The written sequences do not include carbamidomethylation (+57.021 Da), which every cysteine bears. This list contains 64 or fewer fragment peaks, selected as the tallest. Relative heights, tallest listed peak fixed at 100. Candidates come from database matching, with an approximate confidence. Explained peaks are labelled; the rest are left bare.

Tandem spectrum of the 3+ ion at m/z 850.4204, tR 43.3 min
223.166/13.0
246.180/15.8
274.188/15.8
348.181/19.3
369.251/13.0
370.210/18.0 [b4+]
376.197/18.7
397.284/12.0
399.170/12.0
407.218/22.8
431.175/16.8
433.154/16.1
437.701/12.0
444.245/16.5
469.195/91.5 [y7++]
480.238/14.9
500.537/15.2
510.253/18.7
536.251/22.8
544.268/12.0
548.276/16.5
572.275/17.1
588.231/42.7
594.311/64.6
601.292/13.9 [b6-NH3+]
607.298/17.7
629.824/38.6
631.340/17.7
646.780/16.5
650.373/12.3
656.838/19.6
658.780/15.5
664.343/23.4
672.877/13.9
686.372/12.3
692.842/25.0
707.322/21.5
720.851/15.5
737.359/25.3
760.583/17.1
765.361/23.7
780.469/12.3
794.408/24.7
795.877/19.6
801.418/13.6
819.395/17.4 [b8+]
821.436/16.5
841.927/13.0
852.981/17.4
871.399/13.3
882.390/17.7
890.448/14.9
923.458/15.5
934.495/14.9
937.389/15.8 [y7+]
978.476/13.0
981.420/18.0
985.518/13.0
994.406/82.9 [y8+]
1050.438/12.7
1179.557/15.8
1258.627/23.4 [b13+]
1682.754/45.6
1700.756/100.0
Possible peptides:
1) VGNVTFSNSAPLALIAGPCQM[Oxidation]ETR [low, 60%]

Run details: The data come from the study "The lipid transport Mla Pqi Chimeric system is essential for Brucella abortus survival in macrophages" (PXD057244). In terms of species, the sample is from Brucella abortus. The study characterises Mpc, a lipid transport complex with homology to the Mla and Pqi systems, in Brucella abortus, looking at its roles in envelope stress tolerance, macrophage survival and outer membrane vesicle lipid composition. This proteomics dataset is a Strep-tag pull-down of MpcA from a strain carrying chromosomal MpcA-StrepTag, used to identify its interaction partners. Sample conditions: material: cell lysate; extract: Strep-tag affinity pull-down of MpcA (MagStrep XT beads). The peptides come from proteins digested with trypsin. These spectra were measured on timsTOF Pro.